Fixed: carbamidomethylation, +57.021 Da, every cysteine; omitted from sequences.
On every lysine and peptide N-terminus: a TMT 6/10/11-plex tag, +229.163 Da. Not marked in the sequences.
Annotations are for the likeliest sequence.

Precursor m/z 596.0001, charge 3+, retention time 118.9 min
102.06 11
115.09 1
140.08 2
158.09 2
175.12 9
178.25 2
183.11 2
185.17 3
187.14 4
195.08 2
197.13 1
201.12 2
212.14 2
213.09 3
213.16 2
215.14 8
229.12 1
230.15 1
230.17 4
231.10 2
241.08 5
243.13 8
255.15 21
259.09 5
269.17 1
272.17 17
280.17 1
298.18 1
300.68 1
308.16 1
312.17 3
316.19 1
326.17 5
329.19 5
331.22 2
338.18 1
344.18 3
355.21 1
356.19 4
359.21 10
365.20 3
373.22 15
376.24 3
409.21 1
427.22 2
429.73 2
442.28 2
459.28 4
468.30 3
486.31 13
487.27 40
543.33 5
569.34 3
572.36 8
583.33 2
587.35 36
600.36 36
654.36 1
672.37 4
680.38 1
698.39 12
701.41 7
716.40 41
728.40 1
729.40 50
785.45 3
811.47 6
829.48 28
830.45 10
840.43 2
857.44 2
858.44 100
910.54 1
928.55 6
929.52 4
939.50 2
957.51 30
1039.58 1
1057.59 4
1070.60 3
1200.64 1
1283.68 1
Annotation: 175.12 (y1 +R), 272.17 (y2 +P), 373.22 (y3 +T), 486.31 (y4 +L), 587.35 (y5 +T), 716.40 (y6 +E), 829.48 (y7 +L), 928.55 (y8 +V), 1057.59 (y9 +E), 359.21 (b1 +E), 487.27 (b2 +Q), 600.36 (b3 +L), 729.40 (b4 +E), 858.44 (b5 +E), 957.51 (b6 +V), 1070.60 (b7 +L), 158.09 (y1-NH3), 255.15 (y2-NH3), 355.21 (y3-H2O), 356.19 (y3-NH3), 468.30 (y4-H2O), 569.34 (y5-H2O), 698.39 (y6-H2O), 811.47 (y7-H2O), 910.54 (y8-H2O), 1039.58 (y9-H2O), 583.33 (b3-NH3), 840.43 (b5-H2O), 939.50 (b6-H2O), 331.22 (a1), 459.28 (a2), 572.36 (a3), 701.41 (a4), 830.45 (a5), 929.52 (a6), 185.17 (internal VL-CO), 187.14 (internal TL-CO), 197.13 (internal TL-H2O), 201.12 (internal EV-CO), 213.09 (internal ET-H2O), 213.16 (internal VL), 215.14 (internal TL), 229.12 (internal EV), 231.10 (internal ET), 241.08 (internal EE-H2O), 243.13 (internal LE), 259.09 (internal EE), 298.18 (internal TLT-H2O), 316.19 (internal TLT), 326.17 (internal LET-H2O), 344.18 (internal LET), 102.06 (imm E), 230.17 (cleaved tag)
Hits: {"EQLEEVLETLTPR": "99%"}
Modifications: only the fixed ones | Formula: C75[13C]4H133N18[15N]O27 | Calculated mass: 1784.9723 Da | Bond coverage: 12 of 12 | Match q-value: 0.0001 | Protein: RNA polymerase sigma factor SigA (sigA, B8FTY1) | Protein positions: 302-314 | Organism: Desulfitobacterium hafniense | Neutral mass: 1784.978 Da | Residues whose order the peaks leave open: none

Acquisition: Organism: Desulfitobacterium hafniense DCB-2. enzyme=trypsin. Instrument: Orbitrap Fusion Lumos, HCD.